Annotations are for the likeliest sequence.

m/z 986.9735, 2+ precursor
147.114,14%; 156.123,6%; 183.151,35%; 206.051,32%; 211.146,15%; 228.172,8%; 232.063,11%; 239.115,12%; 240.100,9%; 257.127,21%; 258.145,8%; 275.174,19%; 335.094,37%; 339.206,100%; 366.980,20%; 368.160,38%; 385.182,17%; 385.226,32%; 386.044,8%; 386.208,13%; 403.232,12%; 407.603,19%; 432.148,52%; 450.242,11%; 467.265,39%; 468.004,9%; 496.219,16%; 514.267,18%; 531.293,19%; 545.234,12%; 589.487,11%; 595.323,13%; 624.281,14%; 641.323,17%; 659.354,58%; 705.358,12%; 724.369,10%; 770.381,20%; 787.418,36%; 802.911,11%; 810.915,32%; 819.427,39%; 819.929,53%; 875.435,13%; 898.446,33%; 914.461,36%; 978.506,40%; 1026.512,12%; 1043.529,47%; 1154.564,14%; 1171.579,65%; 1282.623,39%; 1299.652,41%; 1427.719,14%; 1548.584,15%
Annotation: 257.127 is y2-H2O | 385.182 is y3-H2O
Best candidate: FIVNAQQQ(deam)QQQQQQQQ
Estimated confidence: very low
Close rivals: FIVNAQQ(deam)QQQQQQQQQ [very low]; FIVNAQQQQQQQQ(deam)QQQ [very low]; FIVNAQQQQQQQ(deam)QQQQ [very low]
The doubt is over which residue is modified.

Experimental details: Taxon: Homo sapiens. The data were collected using HCD fragmentation.